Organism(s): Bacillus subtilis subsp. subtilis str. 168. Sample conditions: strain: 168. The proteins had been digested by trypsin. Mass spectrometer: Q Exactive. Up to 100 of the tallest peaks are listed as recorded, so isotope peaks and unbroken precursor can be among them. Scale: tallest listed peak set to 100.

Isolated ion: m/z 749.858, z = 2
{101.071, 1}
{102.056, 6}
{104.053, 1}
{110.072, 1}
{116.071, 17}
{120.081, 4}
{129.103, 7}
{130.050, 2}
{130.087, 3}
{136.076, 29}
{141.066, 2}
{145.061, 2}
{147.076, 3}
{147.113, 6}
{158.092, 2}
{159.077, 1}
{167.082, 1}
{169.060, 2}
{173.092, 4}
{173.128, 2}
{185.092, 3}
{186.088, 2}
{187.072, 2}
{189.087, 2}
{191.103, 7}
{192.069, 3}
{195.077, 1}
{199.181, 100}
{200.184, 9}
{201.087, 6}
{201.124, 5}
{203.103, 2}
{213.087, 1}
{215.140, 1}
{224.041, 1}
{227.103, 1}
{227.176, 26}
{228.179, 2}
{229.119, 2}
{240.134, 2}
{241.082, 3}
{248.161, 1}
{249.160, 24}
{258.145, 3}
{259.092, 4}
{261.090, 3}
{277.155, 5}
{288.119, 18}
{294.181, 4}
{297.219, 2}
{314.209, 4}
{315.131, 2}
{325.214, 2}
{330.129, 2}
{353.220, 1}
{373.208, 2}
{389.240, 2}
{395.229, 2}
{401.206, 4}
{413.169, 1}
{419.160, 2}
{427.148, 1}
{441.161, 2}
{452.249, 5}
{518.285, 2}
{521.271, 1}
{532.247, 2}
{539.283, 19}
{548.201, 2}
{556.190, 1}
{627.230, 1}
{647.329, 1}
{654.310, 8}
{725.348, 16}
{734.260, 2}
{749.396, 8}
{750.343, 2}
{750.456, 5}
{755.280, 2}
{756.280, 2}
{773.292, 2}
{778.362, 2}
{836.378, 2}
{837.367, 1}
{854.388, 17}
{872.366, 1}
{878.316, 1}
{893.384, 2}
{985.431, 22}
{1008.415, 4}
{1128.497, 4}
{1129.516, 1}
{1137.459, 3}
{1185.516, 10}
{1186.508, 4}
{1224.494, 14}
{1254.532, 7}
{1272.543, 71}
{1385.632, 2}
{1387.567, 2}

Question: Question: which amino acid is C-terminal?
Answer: The residue is lysine (K).

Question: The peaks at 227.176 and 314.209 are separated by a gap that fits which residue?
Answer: The two peaks differ by 87.033; this matches serine (S), residue mass 87.032.

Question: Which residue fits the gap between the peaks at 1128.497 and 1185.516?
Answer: The spacing of 57.019 matches glycine (G), whose residue mass is 57.021.

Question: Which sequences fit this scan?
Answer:
1. IISGE(+14.02)MEADSGTFK (0.90)

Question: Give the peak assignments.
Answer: 102.056: imm(E) | 104.053: imm(M) | 120.081: imm(F) | 129.103: y1-H2O | 130.087: y1-NH3 | 141.066: internal-GT-H2O | 145.061: internal-SG | 147.113: y1 | 159.077: internal-GT | 173.092: internal-GE(+14.02)-CO | 173.128: internal-IS-CO | 187.072: internal-AD | 199.181: a2 | 200.184: a2 isotope | 201.087: internal-GE(+14.02) | 201.124: internal-IS | 227.176: b2 | 228.179: b2 isotope | 240.134: internal-ISG-H2O | 258.145: internal-ISG | 261.090: internal-ME | 277.155: y2-NH3 | 288.119: internal-SGE(+14.02) | 294.181: y2 | 314.209: b3 | 353.220: b4-H2O | 395.229: y3 | 401.206: internal-ISGE(+14.02) | 419.160: internal-SGE(+14.02)M | 452.249: y4 | 521.271: y5-H2O | 539.283: y5 | 654.310: y6 | 725.348: y7 | 836.378: y8-H2O | 837.367: y8-NH3 | 854.388: y8 | 985.431: y9 | 1128.497: y10 | 1185.516: y11 | 1254.532: y12-H2O | 1272.543: y12 | 1385.632: y13

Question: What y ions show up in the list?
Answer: y1, y2, y3, y4, y5, y6, y7, y8, y9, y10, y11, y12 and y13.